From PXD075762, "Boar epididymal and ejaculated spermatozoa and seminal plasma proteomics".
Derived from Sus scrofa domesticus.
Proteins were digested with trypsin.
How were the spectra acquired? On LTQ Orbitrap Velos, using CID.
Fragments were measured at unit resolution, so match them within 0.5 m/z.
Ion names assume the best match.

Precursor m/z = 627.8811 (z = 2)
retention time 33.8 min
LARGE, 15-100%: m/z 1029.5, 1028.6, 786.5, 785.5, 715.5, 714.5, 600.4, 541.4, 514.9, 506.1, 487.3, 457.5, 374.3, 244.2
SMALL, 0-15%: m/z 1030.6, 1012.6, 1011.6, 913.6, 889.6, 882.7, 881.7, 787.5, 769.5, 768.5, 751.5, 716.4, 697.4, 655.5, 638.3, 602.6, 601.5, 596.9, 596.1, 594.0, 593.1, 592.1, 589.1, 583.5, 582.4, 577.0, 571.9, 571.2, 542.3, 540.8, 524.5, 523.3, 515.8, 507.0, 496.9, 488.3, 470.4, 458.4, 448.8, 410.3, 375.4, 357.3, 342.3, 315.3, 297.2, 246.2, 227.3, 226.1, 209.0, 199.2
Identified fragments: [(246.2, "y2+"), (374.3, "y3+"), (487.3, "y4+"), (600.4, "y5+"), (714.5, "y6+"), (785.5, "y7+"), (913.6, "y8+"), (457.5, "y8++"), (1028.6, "y9+"), (514.9, "y9++"), (571.2, "y10++"), (342.3, "b3+"), (541.4, "b5+"), (655.5, "b6+"), (768.5, "b7+"), (881.7, "b8+"), (582.4, "y5-H2O+"), (697.4, "y6-NH3+"), (1011.6, "y9-NH3+"), (523.3, "b5-H2O+"), (638.3, "b6-NH3+"), (751.5, "b7-NH3+"), (199.2, "a2+"), (375.4, "y3+ 13C"), (488.3, "y4+ 13C"), (542.3, "b5+ 13C"), (601.5, "y5+ 13C"), (715.5, "y6+ 13C"), (769.5, "b7+ 13C"), (786.5, "y7+ 13C"), (882.7, "b8+ 13C"), (1012.6, "y9-NH3+ 13C"), (1029.5, "y9+ 13C")]
Rank 1: LIDKANLIQAR (near certain)
Modified residues: none; Formula: C55H99N17O16; Monoisotopic mass: 1253.7456 Da; Mass error: +1.7 ppm; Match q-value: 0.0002